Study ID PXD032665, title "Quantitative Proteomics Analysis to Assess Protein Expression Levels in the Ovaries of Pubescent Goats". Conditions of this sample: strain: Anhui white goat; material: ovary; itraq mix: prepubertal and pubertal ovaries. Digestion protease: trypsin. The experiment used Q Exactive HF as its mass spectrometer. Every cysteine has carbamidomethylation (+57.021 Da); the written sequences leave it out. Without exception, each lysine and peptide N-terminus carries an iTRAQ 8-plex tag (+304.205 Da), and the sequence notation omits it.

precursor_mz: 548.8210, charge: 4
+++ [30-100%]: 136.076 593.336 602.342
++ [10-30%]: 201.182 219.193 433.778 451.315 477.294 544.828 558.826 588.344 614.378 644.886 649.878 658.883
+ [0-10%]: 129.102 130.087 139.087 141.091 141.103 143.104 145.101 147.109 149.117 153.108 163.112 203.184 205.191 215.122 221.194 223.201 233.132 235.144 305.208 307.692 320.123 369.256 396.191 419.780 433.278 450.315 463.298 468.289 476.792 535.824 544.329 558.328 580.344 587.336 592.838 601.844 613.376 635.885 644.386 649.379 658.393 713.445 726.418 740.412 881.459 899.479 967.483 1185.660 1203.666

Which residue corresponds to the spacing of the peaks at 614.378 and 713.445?
The distance between the peaks is 99.067, which fits the residue mass of valine (V), 99.068.

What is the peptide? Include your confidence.
KESYSIYVYK (confident)

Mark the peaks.
451.32 is y1, 614.38 is y2, 307.69 is y2++, 713.45 is y3, 369.26 is b1++, 433.78 is b2++, 477.29 is b3++, 558.83 is b4++, 1203.67 is b5, 602.34 is b5++, 658.88 is b6++, 740.41 is b7++, 468.29 is b3-H2O++, 1185.66 is b5-H2O, 593.34 is b5-H2O++, 649.88 is b6-H2O++, 136.08 is immonium Y, 305.21 is cleaved tag

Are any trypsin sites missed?
Cleavage was missed after K1, for a total of 1.

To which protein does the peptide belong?
Histone H2B (A0A8C2NNE3), residues 35 to 44 (not unique: other genes encoding it, 7).

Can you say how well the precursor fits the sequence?
Since the calculated m/z is 548.8237, the error works out to -4.9 ppm.

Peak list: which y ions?
y1, y2 and y3.